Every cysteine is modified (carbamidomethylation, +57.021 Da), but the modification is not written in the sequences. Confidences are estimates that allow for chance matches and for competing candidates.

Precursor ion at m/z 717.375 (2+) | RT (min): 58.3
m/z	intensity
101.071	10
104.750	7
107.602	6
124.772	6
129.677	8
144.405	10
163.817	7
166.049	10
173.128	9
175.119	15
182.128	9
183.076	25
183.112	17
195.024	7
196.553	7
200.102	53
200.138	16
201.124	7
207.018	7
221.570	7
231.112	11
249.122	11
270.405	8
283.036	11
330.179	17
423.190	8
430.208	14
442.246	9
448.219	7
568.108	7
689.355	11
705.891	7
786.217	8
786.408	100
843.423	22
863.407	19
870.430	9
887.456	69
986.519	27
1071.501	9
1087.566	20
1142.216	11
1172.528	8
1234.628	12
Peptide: AQFTVTPGSEQIR (0.99)
Elemental formula: C62H100N18O21
Explained intensity: 63%
Cleavages seen: 7 of 12
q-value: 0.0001
Protein match: Aconitate hydratase, mitochondrial (ACO2, A0A671VX76)
Location: 466-478
Taxon: Sparus aurata
Residues the ladder does not order: A1-Q2, G8-I12
Ion assignments:
immonium Q: 101.07
internal-TV-CO: 173.13
y1+: 175.12
b2-NH3+: 183.08
internal-TV-H2O: 183.11
b2+: 200.10
internal-TV: 201.12
internal-FT-H2O: 231.11
internal-FT: 249.12
b4-H2O+: 430.21
b4+: 448.22
y6+: 689.36
y7+: 786.41
y8-NH3+: 870.43
y8+: 887.46
y9+: 986.52
y10+: 1087.57
y11+: 1234.63

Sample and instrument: The origin of the sample is Sparus aurata. Sample details: material: liver; trial: net handling; time: 45 days. Digestion enzyme: trypsin. Instrument of acquisition: Q Exactive.